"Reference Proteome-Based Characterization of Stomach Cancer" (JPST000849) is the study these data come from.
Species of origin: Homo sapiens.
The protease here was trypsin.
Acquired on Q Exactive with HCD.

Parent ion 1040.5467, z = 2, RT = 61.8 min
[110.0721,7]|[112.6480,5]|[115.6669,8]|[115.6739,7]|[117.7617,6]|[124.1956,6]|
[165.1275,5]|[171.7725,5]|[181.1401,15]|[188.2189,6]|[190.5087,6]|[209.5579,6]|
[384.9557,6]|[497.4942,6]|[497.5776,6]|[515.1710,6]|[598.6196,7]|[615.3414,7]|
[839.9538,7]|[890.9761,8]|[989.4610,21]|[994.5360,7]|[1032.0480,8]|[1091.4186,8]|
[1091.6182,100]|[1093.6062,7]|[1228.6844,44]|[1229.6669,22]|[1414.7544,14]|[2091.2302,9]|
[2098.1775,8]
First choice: GSGVTTYSVHPGTVQSELVR[+6.0201]
Assignment confidence: highly likely, 90%
Alternatives: none found
Modifications: a heavy SILAC label on R20
Chemical formula: C83[13C]6H144N26O31
Protein match: Retinol dehydrogenase 11 (RDH11, Q8TC12)
Organism: Homo sapiens
Observed mass: 2079.079 Da
Ion assignments: 181.1401 = y(1) +R[+6.0201], 1091.6182 = y(10), 1228.6844 = y(11) +H, 1414.7544 = y(13) +SV, 839.9538 = y(15) 2+ +TY, 989.4610 = b(10), 1032.0480 = p-NH3 2+, 110.0721 = imm. H